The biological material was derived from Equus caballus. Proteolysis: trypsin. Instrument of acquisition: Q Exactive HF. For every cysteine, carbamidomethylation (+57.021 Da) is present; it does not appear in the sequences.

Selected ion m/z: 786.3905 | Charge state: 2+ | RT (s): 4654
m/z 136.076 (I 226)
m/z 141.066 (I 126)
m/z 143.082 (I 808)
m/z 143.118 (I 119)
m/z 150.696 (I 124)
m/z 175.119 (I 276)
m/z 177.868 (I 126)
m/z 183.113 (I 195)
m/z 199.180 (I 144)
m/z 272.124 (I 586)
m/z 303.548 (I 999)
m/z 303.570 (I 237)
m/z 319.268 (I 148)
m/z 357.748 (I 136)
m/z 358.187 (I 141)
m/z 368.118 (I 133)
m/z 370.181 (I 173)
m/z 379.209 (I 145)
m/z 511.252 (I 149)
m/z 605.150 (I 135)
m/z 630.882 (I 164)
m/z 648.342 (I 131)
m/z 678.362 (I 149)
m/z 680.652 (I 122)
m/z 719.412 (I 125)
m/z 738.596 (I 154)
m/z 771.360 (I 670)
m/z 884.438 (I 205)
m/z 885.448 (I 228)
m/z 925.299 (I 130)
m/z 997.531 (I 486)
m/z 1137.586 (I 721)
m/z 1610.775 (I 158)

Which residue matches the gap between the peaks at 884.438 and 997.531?
The observed gap, 113.093, agrees with the residue mass of leucine or isoleucine (L/I), 113.084.

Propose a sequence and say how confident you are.
AAEVGM(+15.99)LLNFMGFR, probability 99%

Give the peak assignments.
  143.082 b2
  175.119 y1
  272.124 b3
  379.209 y3
  511.252 b6-CH4SO
  771.360 y6
  884.438 y7
  885.448 y7 isotope
  997.531 y8
  1137.586 y10-CH4SO

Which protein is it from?
Angiotensinogen (AGT, F6W4R2), residues 119 to 132.